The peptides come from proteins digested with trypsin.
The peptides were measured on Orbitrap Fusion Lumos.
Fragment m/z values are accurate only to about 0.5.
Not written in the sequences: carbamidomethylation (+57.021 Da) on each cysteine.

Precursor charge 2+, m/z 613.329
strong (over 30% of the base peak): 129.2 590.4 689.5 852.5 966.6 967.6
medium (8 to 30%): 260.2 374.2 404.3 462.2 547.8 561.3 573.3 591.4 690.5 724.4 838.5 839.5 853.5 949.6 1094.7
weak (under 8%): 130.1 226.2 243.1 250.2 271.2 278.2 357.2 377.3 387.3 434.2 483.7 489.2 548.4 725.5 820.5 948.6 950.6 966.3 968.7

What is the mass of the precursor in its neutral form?
A neutral mass of 1224.643 Da follows from (m/z − 1.00728) × 2.

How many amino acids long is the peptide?
Residues: 9.

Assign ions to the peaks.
[(404.3, "y3 +TRK"), (590.4, "y4 +W"), (689.5, "y5 +V"), (852.5, "y6 +Y"), (966.6, "y7 +N"), (483.7, "y7²⁺"), (1094.7, "y8 +K"), (547.8, "y8²⁺"), (260.2, "b2 +MK"), (374.2, "b3 +N"), (462.2, "b7²⁺"), (129.2, "y1-H2O"), (387.3, "y3-NH3"), (573.3, "y4-NH3"), (948.6, "y7-H2O"), (949.6, "y7-NH3"), (243.1, "b2-NH3"), (357.2, "b3-NH3"), (591.4, "y4+i"), (690.5, "y5+i"), (853.5, "y6+i"), (950.6, "y7-NH3+i"), (967.6, "y7+i")]

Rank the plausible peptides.
#1 MKNYVWTRK	99%

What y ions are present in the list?
y3, y4, y5, y6, y7 and y8.